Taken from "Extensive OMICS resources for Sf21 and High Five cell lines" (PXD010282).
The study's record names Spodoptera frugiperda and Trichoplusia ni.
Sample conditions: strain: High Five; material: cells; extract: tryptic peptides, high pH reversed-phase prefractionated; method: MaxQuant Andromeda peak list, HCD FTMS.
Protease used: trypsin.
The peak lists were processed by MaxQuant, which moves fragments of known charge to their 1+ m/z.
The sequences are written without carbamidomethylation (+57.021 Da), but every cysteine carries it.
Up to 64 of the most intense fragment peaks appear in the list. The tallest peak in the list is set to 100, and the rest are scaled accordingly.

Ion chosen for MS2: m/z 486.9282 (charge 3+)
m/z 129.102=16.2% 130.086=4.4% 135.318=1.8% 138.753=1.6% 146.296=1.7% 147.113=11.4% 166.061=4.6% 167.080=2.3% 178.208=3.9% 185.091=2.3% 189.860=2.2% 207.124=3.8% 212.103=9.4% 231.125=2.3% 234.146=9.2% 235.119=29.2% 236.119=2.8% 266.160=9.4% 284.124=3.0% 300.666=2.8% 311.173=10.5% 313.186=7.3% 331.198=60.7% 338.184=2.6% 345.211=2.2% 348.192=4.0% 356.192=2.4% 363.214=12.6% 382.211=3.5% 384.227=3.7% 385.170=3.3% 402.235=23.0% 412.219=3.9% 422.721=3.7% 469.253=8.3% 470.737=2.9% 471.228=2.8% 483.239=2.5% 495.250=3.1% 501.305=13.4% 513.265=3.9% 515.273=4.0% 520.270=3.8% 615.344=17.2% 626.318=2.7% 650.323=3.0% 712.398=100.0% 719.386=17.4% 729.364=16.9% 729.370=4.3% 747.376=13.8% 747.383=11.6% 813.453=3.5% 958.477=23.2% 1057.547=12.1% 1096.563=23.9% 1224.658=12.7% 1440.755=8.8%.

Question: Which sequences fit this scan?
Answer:
1. PHKPGETPNVAPSK (confidence 0.99)

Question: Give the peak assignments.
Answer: 712.398 = y7; 331.198 = y3; 235.119 = b2; 1096.563 = y11; 958.477 = b9; 402.235 = y4; 719.386 = a7; 615.344 = y6; 129.102 = y1-H2O; 747.376 = b7; 501.305 = y5; 1224.658 = y12; 363.214 = b3; 1057.547 = b10; 147.113 = y1; 311.173 = PNV internal; 266.160 = HK internal; 212.103 = PN internal; 234.146 = y2; 313.186 = y3-H2O; 130.086 = y1-NH3; 729.370 = b7-H2O; 348.192 = y7-NH3++; 412.219 = KPGE internal; 207.124 = a2; 520.270 = b10-H2O++; 384.227 = y4-H2O; 422.721 = b8++; 382.211 = PNVA internal; 813.453 = y8; 385.170 = PGET internal; 284.124 = PGE internal; 470.737 = b9-H2O++; 471.228 = b9-NH3++; 185.091 = PS internal

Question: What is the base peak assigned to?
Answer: You are looking at y7 at m/z 712.398, which corresponds to the last 7 residues (PNVAPSK), charge 1+.

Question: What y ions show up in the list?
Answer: y1, y2, y3, y4, y5, y6, y7, y8, y11 and y12.

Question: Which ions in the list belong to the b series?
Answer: b2, b3, b7, b8, b9 and b10.